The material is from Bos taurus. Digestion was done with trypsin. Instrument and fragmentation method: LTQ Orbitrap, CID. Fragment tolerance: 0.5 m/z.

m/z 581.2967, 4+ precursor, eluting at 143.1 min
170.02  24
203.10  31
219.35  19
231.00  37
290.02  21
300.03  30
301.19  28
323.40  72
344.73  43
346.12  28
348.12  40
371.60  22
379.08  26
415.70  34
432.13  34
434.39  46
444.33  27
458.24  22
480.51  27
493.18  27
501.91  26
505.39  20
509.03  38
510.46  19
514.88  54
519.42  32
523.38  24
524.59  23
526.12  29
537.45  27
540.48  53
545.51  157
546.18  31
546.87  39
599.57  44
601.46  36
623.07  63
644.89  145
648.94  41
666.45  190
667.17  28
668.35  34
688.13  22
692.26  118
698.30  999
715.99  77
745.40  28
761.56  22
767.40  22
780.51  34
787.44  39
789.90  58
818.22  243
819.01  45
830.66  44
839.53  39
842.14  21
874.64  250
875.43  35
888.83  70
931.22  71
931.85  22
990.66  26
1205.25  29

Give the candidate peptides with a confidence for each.
TEC(cam)ALLGFVSDLKQDYHAVR
Match probability: 99%

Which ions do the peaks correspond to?
| m/z | ion |
|---|---|
| 698.30 | y18^3+ |
| 874.64 | y15^2+ |
| 818.22 | y14^2+ |
| 666.45 | y11^2+ |
| 545.51 | y14^3+ |
| 644.89 | y5 |
| 692.26 | y18-NH3^3+ or y18-H2O^3+ |
| 688.13 | b6 |

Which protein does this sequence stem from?
Plasma membrane calcium-transporting ATPase 4 (ATP2B4, D3K0R6), residues 535 to 554.

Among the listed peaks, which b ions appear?
b6.